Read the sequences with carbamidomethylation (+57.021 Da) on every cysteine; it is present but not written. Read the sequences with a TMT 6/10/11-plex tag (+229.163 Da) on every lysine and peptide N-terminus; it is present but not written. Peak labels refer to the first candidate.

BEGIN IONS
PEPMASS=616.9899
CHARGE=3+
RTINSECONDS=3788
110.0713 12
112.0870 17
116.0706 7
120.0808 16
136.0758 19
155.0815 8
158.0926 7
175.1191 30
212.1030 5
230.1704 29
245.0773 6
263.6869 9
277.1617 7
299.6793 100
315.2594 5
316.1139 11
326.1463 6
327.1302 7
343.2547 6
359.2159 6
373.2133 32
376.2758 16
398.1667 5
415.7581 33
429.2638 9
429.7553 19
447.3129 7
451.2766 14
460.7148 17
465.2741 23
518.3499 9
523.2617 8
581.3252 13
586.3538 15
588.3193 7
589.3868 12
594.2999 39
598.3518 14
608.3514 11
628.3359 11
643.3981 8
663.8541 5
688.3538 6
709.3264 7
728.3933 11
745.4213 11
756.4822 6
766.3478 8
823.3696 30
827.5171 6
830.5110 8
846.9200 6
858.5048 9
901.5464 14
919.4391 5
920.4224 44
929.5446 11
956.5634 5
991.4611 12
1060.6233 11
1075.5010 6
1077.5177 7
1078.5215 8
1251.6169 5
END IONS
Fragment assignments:
175.12: y1+ +R
523.26: y4+ +YGQ
594.30: y5+ +A
709.33: y6+ +N[+0.9840]
766.35: y7+ +G
823.37: y8+ +G
920.42: y9+ +P
460.71: y9++
991.46: y10+ +A
1251.62: y12+ +FI
598.35: b3+ +RPD
299.68: b3++
745.42: b4+ +F
373.21: b4++
858.50: b5+ +I
429.76: b5++
929.54: b6+ +A
465.27: b6++
628.34: b10++
663.85: b11++ +A
158.09: y1-NH3+
581.33: b3-NH3+
728.39: b4-NH3+
830.51: a5+
901.55: a6+
155.08: PG internal
212.10: PGG internal
327.13: PGGN[+0.9840] internal
398.17: PGGN[+0.9840]A internal
112.09: Imm-R-NH3
120.08: Imm-F
136.08: Imm-Y
230.17: whole tag
Likeliest peptide: RPDFIAPGGN[+0.9840]AYGQR (firm)
Calculated monoisotopic mass: 1847.9481 Da
Mass error: -0.1 ppm
From protein: Allophycocyanin alpha-B chain (syc1273_d, P11390)
Position in protein: 62-76

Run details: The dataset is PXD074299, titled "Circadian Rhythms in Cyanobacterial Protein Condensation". Origin (species): Synechococcus elongatus PCC 7942 = FACHB-805. Sample details: strain: PCC 7942; time: dawn; extract: insoluble pellet fraction. Digested with trypsin. The peptide ions were fragmented by HCD; the mass spectrometer was Orbitrap Fusion Lumos.